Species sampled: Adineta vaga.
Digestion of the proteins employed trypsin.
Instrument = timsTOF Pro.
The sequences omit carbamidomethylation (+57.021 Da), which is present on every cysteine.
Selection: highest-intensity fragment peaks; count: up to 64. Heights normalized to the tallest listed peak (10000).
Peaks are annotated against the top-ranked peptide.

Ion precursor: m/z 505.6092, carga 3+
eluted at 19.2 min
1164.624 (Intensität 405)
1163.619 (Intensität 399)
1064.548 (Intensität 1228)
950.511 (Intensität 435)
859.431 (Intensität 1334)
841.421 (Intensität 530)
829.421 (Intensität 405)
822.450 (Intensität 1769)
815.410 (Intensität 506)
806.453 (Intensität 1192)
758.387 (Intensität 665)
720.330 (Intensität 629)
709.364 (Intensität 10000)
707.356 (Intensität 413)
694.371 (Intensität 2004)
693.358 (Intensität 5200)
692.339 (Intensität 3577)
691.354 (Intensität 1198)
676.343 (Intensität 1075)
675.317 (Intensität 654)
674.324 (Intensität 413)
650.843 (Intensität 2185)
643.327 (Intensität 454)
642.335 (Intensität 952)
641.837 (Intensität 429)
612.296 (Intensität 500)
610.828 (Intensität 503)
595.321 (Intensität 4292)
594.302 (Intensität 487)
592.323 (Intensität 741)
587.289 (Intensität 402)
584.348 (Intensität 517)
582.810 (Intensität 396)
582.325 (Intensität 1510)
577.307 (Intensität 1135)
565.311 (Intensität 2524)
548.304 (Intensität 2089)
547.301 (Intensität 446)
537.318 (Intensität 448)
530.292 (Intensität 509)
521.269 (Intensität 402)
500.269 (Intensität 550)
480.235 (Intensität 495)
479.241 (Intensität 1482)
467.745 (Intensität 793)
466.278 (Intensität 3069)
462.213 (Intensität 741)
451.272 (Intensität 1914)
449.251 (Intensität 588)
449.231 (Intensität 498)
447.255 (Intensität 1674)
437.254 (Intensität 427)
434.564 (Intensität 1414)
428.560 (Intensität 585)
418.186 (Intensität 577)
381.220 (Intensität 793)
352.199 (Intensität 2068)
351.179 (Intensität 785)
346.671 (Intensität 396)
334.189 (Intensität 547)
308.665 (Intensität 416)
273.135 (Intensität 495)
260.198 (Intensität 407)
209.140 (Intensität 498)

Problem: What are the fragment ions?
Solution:
b3-H2O+ 334.189
y5-NH3++ 346.671
internal HVN 351.179
b3+ 352.199
y3-NH3+ 449.251
b4+ 451.272
y3+ 466.278
internal HVNQ 479.241
a5+ 537.318
b5-H2O+ 547.301
b5+ 565.311
y4-H2O+ 577.307
y4+ 595.321
y10-H2O++ 641.837
y10-NH3++ 642.335
y10++ 650.843
b6-NH3+ 676.343
y5-H2O+ 691.354
y5-NH3+ 692.339
y5+ 709.364
b7+ 806.453
y6+ 822.450
y7+ 950.511
y8+ 1064.548
y9+ 1163.619
y9+ isotope 1164.624

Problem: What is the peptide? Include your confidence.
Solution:
  TLHVNQLNEYKR	secure, 99%

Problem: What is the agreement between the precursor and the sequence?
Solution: The theoretical m/z is 505.6073, which gives an error of +3.7 ppm.

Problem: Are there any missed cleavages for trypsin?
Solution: 1 in total, after K11.

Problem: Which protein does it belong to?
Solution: Uncharacterized protein (XAT740_LOCUS30228, A0A815FJL8, Adineta ricciae), residues 605 to 616.